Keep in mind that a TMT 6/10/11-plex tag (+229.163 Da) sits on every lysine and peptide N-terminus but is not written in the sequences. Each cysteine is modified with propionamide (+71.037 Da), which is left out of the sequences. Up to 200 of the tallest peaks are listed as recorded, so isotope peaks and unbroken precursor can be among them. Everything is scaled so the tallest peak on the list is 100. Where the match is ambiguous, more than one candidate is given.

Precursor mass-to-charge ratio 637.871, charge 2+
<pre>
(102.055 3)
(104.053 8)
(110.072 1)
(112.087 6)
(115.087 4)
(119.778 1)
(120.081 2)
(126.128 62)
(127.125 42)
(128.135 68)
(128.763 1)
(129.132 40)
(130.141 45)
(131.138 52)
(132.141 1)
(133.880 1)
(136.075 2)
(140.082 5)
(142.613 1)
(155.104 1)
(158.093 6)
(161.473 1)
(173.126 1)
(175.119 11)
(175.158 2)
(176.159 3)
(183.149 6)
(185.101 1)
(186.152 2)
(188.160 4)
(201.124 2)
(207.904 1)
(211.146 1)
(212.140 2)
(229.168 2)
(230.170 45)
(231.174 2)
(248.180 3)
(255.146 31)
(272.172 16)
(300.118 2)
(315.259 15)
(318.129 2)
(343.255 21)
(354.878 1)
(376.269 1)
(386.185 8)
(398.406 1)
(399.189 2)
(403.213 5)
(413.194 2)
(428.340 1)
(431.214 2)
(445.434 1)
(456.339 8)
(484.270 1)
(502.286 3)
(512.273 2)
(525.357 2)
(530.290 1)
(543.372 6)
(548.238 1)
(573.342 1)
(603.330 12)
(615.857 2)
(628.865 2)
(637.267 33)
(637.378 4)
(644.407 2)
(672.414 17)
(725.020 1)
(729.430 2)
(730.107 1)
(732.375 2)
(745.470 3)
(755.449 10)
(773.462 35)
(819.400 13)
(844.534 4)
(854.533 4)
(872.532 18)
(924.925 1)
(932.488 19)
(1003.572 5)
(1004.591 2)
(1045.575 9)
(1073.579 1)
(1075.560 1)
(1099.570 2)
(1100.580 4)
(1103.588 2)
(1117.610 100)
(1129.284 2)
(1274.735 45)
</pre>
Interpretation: LLSETVMPR (prob. 0.99)
Modifications: only the fixed ones
Chemical formula: C53[13C]4H100N13[15N]O16S
Theoretical neutral mass: 1273.7267 Da
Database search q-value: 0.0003
Species: Mus musculus
Neutral mass: 1273.727 Da
Order not fixed by the main ion series: none
Marked peaks:
102.055 E immonium
104.053 M immonium
112.087 R-NH3 immonium
126.128 reporter ion
127.125 reporter ion
128.135 reporter ion
129.132 reporter ion
130.141 reporter ion
131.138 reporter ion
132.141 reporter ion 13C
158.093 y1-NH3
175.119 y1
201.124 int(LS)
230.170 cleaved tag
231.174 cleaved tag 13C
255.146 y2-NH3
272.172 y2
300.118 int(SET-H2O)
315.259 a1
318.129 int(SET)
343.255 b1
386.185 y3-NH3
403.213 y3
428.340 a2
431.214 int(LSET)
456.339 b2
484.270 y4-H2O
502.286 y4
525.357 b3-H2O
543.372 b3
603.330 y5
628.865 parent-H2O++
672.414 b4
732.375 y6
745.470 a5
755.449 b5-H2O
773.462 b5
819.400 y7
844.534 a6
872.532 b6
932.488 y8
1003.572 b7
1274.735 parent

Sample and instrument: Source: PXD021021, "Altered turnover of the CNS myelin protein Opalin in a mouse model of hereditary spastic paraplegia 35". Organism of origin: Mus musculus. Experimental condition: material: brain myelin; mixed conditions: wild type and FA2H knockout at 6, 13 and 17 months. Protein digestion was performed with trypsin. Spectra were acquired on LTQ Orbitrap Velos. The peak lists were processed by MaxQuant, which moves fragments of known charge to their 1+ m/z.